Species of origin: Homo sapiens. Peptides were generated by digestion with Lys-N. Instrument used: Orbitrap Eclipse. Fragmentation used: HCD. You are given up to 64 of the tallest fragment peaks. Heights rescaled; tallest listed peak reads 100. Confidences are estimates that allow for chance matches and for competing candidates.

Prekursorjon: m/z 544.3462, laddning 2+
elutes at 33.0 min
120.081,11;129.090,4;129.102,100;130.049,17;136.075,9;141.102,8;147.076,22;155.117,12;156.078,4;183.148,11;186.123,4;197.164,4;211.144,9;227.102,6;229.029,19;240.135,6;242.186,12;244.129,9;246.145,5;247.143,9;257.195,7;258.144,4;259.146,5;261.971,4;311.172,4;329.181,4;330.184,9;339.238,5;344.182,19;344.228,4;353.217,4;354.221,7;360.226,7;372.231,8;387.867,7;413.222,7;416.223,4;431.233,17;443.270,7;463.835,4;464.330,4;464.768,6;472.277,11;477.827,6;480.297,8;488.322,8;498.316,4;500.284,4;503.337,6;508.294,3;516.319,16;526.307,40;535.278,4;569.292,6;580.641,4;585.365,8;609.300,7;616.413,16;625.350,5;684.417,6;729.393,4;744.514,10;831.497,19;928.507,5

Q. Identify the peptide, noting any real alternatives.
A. {"KKFVIKPID": 0.99}

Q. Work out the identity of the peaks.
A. imm(F) 120.081, b2 257.195, int(IKP) 339.238, y3 344.182, int(FVI) 360.226, y4 472.277, b8^2 477.827, y8^2 480.297, int(KFVI) 488.322, b4 503.337, y5 585.365, b5 616.413, y6 684.417, b6 744.514, y7 831.497

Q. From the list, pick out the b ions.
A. b2, b4, b5, b6 and b8.

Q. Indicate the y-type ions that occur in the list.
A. y3, y4, y5, y6, y7 and y8.

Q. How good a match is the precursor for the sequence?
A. The error is -2.1 ppm, given a calculated m/z of 544.3473.

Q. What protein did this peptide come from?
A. Moesin (MSN, P26038), residues 253 to 261; the same sequence is also encoded elsewhere (other genes: 2).